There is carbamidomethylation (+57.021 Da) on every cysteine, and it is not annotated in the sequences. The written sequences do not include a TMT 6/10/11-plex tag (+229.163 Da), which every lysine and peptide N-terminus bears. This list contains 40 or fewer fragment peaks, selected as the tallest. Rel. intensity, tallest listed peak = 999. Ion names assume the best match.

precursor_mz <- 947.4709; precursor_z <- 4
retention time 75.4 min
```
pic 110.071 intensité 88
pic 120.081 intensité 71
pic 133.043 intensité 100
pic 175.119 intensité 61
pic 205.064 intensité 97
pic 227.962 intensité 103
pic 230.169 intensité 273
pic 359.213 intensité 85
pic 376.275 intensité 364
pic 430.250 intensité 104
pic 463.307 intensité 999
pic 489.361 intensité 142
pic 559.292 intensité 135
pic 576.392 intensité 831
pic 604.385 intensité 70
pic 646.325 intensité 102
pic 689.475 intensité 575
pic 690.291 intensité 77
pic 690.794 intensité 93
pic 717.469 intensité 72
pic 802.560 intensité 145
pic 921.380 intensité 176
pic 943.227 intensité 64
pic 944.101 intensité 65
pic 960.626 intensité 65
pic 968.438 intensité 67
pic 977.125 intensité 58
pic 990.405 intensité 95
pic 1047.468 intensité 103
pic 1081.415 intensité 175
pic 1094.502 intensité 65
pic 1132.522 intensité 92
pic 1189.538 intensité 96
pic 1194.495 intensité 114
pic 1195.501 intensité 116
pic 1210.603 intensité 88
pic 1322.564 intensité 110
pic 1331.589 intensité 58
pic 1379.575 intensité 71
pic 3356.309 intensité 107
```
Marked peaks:
ion	m/z
y1	376.275
y2	463.307
y3	576.392
y4	689.475
y5	802.560
y7	960.626
b1	359.213
b2	430.250
b3	559.292
b4	646.325
b6	921.380
b7	1081.415
b8	1194.495
b9	1322.564
b10	1379.575
b17-H2O++	1094.502
b24-NH3++	1331.589
internal GM[+15.9949]	205.064
immonium H	110.071
immonium F	120.081
immonium C(cam)	133.043
whole tag	230.169
b8 13C	1195.501
Match: EAESCDCLQGFQLTHSLGGGTGSGM[+15.9949]GTLLISK as its M+1 isotope [likely]; alternatively EAESCDCLQGFQ[+0.9840]LTHSLGGGTGSGM[+15.9949]GTLLISK [unlikely]
A deamidated peptide is hard to tell from a heavier isotope of the unmodified one.

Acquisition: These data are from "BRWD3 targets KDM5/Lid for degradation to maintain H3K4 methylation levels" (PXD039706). The sample comes from Drosophila melanogaster. The sample: material: embryos; time: 18-24 h after egg laying; extract: anti-HA immunoprecipitation; mixed conditions: BRWD3-HA IP and Oregon-R control IP, 3 replicates each. The protein sample was treated with trypsin for digestion. The peptide ions were fragmented by HCD; the mass spectrometer was Orbitrap Fusion.